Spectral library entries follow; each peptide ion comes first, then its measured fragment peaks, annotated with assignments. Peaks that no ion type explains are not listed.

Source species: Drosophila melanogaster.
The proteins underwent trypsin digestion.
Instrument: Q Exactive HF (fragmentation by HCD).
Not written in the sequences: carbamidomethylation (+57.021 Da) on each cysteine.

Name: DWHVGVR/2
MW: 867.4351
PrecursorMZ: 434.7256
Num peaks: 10
72.08 200 imm. V
110.07 999 imm. H
158.09 42 y1-NH3
175.12 220 y1
274.12 117 a2
284.17 272 y5++
331.21 167 y3
430.28 240 y4
439.17 78 b3
567.34 131 y5
Match confidence: 90%

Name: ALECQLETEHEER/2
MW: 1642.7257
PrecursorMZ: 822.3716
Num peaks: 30
157.13 737 a2
175.12 296 y1
185.13 566 b2
243.13 51 internal-LE
272.07 161 internal-EC-H2O
289.10 311 internal-CQ
290.08 163 internal-EC
304.16 303 y2
314.17 259 b3
400.13 215 internal-ECQ-H2O
403.17 54 internal-LEC
418.14 149 internal-ECQ
433.20 202 y3
570.26 551 y4
577.26 65 y9-NH3++
602.26 63 b5
665.79 259 y10++
699.30 325 y5
721.30 165 y11-H2O++
730.31 171 y11++
800.35 841 y6
911.38 181 y7-H2O
929.40 999 y7
1042.48 944 y8
1153.50 193 y9-NH3
1170.54 348 y9
1313.54 109 y10-NH3
1330.57 460 y10
1441.61 53 y11-H2O
1459.61 230 y11
Match confidence: 99%

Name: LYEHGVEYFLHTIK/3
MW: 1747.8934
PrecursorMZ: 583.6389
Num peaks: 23
129.10 192 y1-H2O
130.09 181 y1-NH3
136.08 999 imm. Y
147.11 238 y1
215.14 68 internal-TI
221.10 129 internal-HT-H2O
239.11 183 internal-HT
249.10 72 internal-EH-H2O
249.16 429 a2
251.15 117 internal-LH
267.11 147 internal-EH
361.24 147 y3
480.29 66 y4-H2O
498.30 267 y4
611.39 249 y5
672.35 134 y11++
672.86 184 y11++ isotope
699.34 198 b6
758.45 185 y6
828.39 228 b7
991.46 75 b8
1050.57 75 y8
1206.64 127 y10
Match confidence: 99%

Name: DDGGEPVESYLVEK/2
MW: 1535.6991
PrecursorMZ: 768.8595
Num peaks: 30
115.05 74 internal-GG
129.10 70 y1-H2O
147.11 79 y1
169.13 168 internal-PV-CO
187.07 82 internal-GE
197.13 125 internal-PV
203.07 87 a2
231.06 190 b2
244.09 139 internal-GGE
258.14 60 y2-H2O
276.16 83 y2
288.08 133 b3
326.17 151 internal-EPV
327.09 103 b4-H2O
345.10 278 b4
375.22 81 y3
413.20 57 internal-PVES
446.15 65 a5
456.14 95 b5-H2O
474.15 100 b5
488.31 119 y4
493.23 55 internal-ESYL
532.29 184 y9++
576.27 67 internal-PVESY
651.37 60 y5
689.35 189 internal-PVESYL
738.40 188 y6
867.45 304 y7
966.52 118 y8
1063.57 999 y9
Match confidence: 99%

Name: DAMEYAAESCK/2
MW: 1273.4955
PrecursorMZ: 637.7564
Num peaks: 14
104.05 999 imm. M
129.10 540 y1-H2O
136.08 470 imm. Y
147.11 164 y1
159.08 279 a2
187.07 278 b2
307.14 162 y2
318.11 188 b3
394.18 543 y3
523.22 245 y4
594.26 207 y5
665.29 430 y6
828.36 979 y7
957.40 447 y8
Match confidence: 99%